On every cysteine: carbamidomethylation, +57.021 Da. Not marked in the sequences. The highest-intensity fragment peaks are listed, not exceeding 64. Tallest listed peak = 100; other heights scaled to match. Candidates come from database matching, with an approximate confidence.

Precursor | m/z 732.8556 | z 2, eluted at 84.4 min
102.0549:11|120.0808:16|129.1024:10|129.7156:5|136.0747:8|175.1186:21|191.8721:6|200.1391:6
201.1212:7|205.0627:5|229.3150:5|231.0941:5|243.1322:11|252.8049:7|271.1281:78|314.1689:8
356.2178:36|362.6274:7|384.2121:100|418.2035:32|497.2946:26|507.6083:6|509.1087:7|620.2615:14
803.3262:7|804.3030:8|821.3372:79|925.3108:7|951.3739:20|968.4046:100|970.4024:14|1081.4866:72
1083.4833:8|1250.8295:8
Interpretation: (+27.99)-ELILFSNSDNER
Estimated confidence: fairly high
Other possibilities: none in contention
Mods: formylation on the N-terminus | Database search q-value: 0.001
Ion assignments:
102.0549:11 [imm(E)]|120.0808:16 [imm(F)]|129.1024:10 [?]|129.7156:5 [?]|136.0747:8 [?]|175.1186:21 [y1]|191.8721:6 [?]|200.1391:6 [?]
201.1212:7 [?]|205.0627:5 [?]|229.3150:5 [?]|231.0941:5 [?]|243.1322:11 [a2]|252.8049:7 [?]|271.1281:78 [b2]|314.1689:8 [?]
356.2178:36 [a3]|362.6274:7 [?]|384.2121:100 [b3]|418.2035:32 [y3]|497.2946:26 [b4]|507.6083:6 [?]|509.1087:7 [?]|620.2615:14 [y5]
803.3262:7 [y7-H2O]|804.3030:8 [y7-NH3]|821.3372:79 [y7]|925.3108:7 [?]|951.3739:20 [y8-NH3]|968.4046:100 [y8]|970.4024:14 [?]|1081.4866:72 [y9]
1083.4833:8 [?]|1250.8295:8 [?]

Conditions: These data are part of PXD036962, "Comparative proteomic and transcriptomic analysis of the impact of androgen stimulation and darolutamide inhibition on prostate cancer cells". The sample material stems from Homo sapiens. Conditions of this sample: strain: VCaP; material: prostate cancer cell line. Protein digestion was performed with trypsin. Mass spectrometer Q Exactive Plus, fragmentation HCD.